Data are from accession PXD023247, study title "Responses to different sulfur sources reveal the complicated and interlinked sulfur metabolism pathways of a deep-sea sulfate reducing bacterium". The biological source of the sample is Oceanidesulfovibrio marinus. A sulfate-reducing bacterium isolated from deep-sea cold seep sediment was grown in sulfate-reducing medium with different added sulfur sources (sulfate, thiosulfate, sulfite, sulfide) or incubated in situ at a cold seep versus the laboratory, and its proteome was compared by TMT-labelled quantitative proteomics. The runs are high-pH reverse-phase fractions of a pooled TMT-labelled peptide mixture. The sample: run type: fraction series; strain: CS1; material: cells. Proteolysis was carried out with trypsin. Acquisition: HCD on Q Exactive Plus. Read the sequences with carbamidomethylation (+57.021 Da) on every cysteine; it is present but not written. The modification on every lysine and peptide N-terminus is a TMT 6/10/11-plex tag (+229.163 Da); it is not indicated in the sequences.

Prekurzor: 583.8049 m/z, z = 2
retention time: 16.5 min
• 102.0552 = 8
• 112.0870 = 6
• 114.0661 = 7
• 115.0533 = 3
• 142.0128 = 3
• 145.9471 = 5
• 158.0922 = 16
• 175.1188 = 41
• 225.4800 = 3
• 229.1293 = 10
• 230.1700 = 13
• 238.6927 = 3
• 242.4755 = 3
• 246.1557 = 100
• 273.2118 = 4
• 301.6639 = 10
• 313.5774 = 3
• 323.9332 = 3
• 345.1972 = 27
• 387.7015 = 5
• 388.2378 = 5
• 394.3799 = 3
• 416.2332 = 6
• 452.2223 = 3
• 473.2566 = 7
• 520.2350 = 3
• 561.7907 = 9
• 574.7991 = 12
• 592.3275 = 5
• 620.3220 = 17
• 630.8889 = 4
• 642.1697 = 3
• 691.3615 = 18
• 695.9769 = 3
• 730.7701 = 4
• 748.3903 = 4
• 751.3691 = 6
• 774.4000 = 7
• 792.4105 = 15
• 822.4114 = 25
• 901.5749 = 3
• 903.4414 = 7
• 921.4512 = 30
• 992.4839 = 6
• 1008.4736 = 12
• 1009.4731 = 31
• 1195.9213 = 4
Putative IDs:
  DAGFATEAR - firm, 99%
Calculated mass: 1165.5930 Da
Bonds covered: 8 of 8
Neutral mass: 1165.595 Da
Fragment ions: {"immonium E": 102.0552, "immonium R-NH3": 112.0870, "y1-NH3": 158.0922, "y1": 175.1188, "y2-NH3": 229.1293, "intact tag": 230.1700, "y2": 246.1557, "b1": 345.1972, "a2": 388.2378, "b2": 416.2332, "b3": 473.2566, "prec-H2O++": 574.7991, "a4": 592.3275, "b4": 620.3220, "b5": 691.3615, "y7": 751.3691, "b6-H2O": 774.4000, "b6": 792.4105, "y8": 822.4114, "b7-H2O": 903.4414, "b7": 921.4512, "b8": 992.4839}